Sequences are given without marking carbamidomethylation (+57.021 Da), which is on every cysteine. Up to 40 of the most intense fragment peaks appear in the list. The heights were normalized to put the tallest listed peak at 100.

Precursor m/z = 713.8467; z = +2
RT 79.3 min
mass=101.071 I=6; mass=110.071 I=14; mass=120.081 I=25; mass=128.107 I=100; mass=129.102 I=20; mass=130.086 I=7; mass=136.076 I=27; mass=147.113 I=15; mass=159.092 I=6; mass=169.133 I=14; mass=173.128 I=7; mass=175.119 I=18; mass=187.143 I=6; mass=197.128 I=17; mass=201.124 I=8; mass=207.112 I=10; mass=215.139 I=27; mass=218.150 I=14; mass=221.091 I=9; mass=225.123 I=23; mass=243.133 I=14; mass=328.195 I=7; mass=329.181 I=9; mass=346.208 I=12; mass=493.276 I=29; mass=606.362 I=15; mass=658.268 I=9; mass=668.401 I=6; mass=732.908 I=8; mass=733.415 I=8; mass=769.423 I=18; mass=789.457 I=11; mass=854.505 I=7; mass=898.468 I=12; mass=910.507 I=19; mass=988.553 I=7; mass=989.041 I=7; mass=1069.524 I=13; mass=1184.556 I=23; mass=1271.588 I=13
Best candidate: [+42.0106]-LSDGNEYLFQAK
Confidence: 85%
Modifications: acetylation on the N-terminus; Elemental formula: C64H95N15O22; Calculated mass: 1425.6776 Da; Explained intensity: 72%; Bond coverage: 10 of 11; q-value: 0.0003
Peak annotations: imm Q at 101.071; imm F at 120.081; a1+ at 128.107; y1-H2O+ at 129.102; y1-NH3+ at 130.086; imm Y at 136.076; y1+ at 147.113; y2-NH3+ at 201.124; a2+ at 215.139; y2+ at 218.150; b2-H2O+ at 225.123; b2+ at 243.133; y3-H2O+ at 328.195; y3-NH3+ at 329.181; y3+ at 346.208; y4+ at 493.276; y5+ at 606.362; b6+ at 658.268; y6+ at 769.423; y7+ at 898.468; y9+ at 1069.524; y10+ at 1184.556; y11+ at 1271.588

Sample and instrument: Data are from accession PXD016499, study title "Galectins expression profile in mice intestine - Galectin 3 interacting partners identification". Sample from Mus musculus. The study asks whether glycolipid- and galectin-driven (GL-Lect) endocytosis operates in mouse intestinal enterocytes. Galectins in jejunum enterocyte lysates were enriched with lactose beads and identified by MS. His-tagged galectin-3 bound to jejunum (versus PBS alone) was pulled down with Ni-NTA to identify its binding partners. Recorded for this sample: strain: C57BL/6; material: jejunum enterocytes. Peptides were produced with trypsin as the protease. Frag. method: HCD.